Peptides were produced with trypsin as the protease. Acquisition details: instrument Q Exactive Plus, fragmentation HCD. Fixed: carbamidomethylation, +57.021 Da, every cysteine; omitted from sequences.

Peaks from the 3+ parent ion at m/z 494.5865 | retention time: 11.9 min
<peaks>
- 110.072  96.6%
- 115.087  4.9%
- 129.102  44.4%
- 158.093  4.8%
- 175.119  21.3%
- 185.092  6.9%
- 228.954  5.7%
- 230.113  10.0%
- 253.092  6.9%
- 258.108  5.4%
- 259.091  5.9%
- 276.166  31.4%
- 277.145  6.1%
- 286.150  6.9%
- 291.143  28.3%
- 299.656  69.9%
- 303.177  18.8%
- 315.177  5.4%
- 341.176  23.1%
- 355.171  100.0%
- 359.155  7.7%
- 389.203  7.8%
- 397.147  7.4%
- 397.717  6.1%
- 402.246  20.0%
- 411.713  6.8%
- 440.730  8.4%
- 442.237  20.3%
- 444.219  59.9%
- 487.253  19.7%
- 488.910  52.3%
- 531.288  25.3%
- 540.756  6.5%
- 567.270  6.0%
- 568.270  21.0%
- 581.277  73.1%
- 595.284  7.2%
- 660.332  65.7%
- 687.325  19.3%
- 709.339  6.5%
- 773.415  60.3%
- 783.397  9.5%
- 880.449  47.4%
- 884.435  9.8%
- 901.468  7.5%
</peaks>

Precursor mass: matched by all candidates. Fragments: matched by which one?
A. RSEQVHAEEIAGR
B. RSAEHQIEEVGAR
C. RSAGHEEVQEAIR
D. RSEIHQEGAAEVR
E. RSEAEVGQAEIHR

B fits best. How many b and y ions match? 2 for A, 16 for B, 4 for C, 1 for D and 2 for E.

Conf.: 0.99
Peak assignments: 110.072 [immonium H] | 158.093 [b3++] | 175.119 [y1] | 259.091 [internal-EE] | 286.150 [y3-NH3] | 291.143 [b5++] | 303.177 [y3] | 315.177 [b3] | 355.171 [b6++] | 402.246 [y4] | 411.713 [b7++] | 442.237 [y8-H2O++] | 444.219 [b4] | 488.910 [p-NH3+++] | 531.288 [y5] | 540.756 [b9++] | 581.277 [b5] | 660.332 [y6] | 709.339 [b6] | 773.415 [y7] | 901.468 [y8]
Likely also present: KTQEIPSGHDPSKYETR, charge 4, m/z 494.00; its peaks: 276.166 [y2] | 487.253 [b4] | 568.270 [y4] | 783.397 [y6] | 880.449 [y7]